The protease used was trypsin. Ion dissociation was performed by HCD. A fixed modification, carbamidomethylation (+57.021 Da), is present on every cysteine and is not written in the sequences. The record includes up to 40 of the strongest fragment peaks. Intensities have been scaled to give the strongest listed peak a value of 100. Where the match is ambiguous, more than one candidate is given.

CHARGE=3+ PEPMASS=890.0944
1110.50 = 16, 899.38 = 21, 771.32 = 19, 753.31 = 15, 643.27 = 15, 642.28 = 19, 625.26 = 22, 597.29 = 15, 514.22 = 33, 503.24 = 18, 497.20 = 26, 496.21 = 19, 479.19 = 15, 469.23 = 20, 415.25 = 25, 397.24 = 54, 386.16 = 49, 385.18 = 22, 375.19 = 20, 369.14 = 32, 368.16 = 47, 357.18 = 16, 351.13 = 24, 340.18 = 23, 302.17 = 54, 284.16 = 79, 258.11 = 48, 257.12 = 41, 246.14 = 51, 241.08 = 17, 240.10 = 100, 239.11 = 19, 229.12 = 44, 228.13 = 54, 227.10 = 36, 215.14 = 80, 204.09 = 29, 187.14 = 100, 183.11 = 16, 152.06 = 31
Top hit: TLSLPELEQQQEQQQEQQQEQV (fairly confident, 90%)
PTMs: none | Theoretical neutral mass: 2667.2624 Da | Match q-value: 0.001
Fragment annotation:
187.14,a2
215.14,b2
284.16,b3-H2O
302.17,b3
228.13,y2-H2O
397.24,b4-H2O
246.14,y2
386.16,EQQ internal
368.16,EQQ-H2O internal
229.12,y2-NH3
514.22,EQQQ internal
415.25,b4
340.18,LPE internal
385.18,QQQ internal
375.19,y3
469.23,PELE internal
503.24,y4
357.18,y3-H2O
597.29,PELEQ internal